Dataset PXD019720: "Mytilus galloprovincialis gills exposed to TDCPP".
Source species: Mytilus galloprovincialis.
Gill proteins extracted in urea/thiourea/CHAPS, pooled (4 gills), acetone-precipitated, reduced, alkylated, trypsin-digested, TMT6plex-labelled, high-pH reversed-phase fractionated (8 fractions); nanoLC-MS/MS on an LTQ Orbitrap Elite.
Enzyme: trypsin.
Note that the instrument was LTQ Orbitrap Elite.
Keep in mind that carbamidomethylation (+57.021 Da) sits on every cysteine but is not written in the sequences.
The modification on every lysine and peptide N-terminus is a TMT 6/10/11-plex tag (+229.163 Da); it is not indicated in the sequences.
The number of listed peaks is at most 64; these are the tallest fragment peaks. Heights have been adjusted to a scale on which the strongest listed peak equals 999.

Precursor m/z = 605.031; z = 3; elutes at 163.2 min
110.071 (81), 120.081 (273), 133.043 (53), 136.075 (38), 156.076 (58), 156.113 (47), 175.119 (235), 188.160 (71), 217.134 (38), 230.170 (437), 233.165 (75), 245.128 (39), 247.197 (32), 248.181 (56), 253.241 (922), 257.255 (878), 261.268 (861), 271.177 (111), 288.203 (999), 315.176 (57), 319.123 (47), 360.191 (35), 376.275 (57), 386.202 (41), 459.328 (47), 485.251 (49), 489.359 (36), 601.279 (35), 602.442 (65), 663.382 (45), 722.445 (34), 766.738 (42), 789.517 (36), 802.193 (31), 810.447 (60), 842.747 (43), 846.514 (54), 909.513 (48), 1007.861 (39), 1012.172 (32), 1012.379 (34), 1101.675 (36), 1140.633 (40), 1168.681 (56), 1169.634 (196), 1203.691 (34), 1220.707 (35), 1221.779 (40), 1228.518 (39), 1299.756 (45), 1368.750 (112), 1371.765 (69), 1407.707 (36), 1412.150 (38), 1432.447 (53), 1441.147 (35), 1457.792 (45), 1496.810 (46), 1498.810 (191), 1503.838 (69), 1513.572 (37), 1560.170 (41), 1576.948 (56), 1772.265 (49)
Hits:
  GKPYVFFLDIR [almost certain]
Mods: only the fixed ones | Formula: C83[13C]8H139N17[15N]2O19 | Theoretical neutral mass: 1812.0704 Da | Precursor neutral mass: 1812.071 Da | Order not shown by the fragments: G1-K2, P3-Y4, F7-D9
Ion assignments:
175.119,y1
288.203,y2
663.382,y5
810.447,y6
909.513,y7
1169.634,y9
271.177,y2-17
386.202,y3-17
360.191,internal-PYV
120.081,Imm-F
136.075,Imm-Y
230.170,whole tag